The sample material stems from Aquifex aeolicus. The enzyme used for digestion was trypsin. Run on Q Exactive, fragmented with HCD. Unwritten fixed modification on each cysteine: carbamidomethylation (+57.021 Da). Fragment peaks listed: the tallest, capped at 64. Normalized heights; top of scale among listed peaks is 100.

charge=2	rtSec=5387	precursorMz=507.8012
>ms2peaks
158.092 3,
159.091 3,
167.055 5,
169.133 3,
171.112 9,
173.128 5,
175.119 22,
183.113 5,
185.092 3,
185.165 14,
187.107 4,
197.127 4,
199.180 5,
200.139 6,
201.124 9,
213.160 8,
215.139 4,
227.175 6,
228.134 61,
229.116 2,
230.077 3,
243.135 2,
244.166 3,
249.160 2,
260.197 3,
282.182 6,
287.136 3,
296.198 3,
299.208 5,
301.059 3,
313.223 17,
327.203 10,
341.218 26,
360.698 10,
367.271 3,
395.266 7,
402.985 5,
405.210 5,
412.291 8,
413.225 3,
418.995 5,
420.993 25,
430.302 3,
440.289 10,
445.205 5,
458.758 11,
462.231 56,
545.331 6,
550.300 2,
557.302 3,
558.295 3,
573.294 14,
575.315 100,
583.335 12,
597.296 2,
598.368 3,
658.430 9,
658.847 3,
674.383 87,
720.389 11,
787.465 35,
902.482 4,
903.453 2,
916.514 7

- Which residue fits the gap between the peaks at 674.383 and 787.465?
  The step is 113.082; leucine or isoleucine (L/I) has residue mass 113.084 and matches it.

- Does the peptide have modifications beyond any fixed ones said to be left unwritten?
  No, none to report.

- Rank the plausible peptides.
    GGLLVIGTER | firm, 99%

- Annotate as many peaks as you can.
  y1-NH3 at 158.092, int. GL at 171.112, y1 at 175.119, int. LV-CO at 185.165, int. LL-CO at 199.180, a3 at 200.139, int. LV at 213.160, int. LL at 227.175, b3 at 228.134, y2-NH3 at 287.136, a4 at 313.223, b4 at 341.218, y3 at 405.210, a5 at 412.291, b5 at 440.289, y4-NH3 at 445.205, y4 at 462.231, y5-H2O at 557.302, y5 at 575.315, y6 at 674.383, y7 at 787.465